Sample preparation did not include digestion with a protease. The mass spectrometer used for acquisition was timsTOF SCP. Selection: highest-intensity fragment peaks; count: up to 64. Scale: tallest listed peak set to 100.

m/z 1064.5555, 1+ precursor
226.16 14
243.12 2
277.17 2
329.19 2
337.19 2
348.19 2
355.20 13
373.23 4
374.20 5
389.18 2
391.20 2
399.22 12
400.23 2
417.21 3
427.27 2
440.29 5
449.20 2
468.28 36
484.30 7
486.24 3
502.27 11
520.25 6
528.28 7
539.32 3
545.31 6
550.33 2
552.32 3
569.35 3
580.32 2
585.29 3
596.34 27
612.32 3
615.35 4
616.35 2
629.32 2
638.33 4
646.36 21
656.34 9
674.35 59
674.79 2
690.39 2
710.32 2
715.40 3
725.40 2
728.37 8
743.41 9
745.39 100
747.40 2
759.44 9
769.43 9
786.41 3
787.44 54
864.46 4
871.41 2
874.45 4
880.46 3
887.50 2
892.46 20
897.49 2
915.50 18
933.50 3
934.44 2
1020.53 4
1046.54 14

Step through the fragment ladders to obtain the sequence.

A precursor at m/z 1064.5555 with charge 1+ means a neutral mass of 1063.548 Da.

From the C-terminus, the y series, with water plus one proton (19.018) as its origin:
y(n) 391.20: +372.18 = unidentified residues
y(n) 745.39: +354.19 = unidentified residues
y(n) 892.46: +147.07 = F
What remains between the final y ion and the whole peptide (MH+)? 172.10 = a gap (could be A + T, in either order)

b ions read from the N-terminal end; the starting point is a proton (1.007):
b(n) 417.21: +416.20 = unidentified residues
b(n) 545.31: +128.10 = K
b(n) 674.35: +129.04 = E
b(n) 787.44: +113.09 = L/I
b(n) 915.50: +128.06 = Q
Beyond the last b ion, up to the whole peptide (MH+, less water): 131.04 = M

Joining the ladders at b 417.21 and y 745.39: 97.04 = P

The steps fix [gap 172.10]FPKELQM, where a mass stands for residues that they leave open. Any L could be I.

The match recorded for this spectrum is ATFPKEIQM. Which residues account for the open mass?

Gap 172.10 -> AT (172.085)
Calculated mass 1063.537 Da; observed 1063.548 Da.

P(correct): 0.99
Fragment matches:
- 226.16: int. PK
- 337.19: int. PKE-H2O
- 355.20: int. PKE
- 373.23: int. FPK
- 391.20: y3
- 417.21: b4
- 468.28: int. PKEI
- 502.27: int. FPKE
- 528.28: b5-NH3
- 545.31: b5
- 596.34: int. PKEIQ
- 646.36: a6
- 656.34: b6-H2O
- 674.35: b6
- 728.37: y6-NH3
- 745.39: y6
- 759.44: a7
- 769.43: b7-H2O
- 787.44: b7
- 874.45: y7-H2O
- 887.50: a8
- 892.46: y7
- 897.49: b8-H2O
- 915.50: b8
- 1046.54: parent-H2O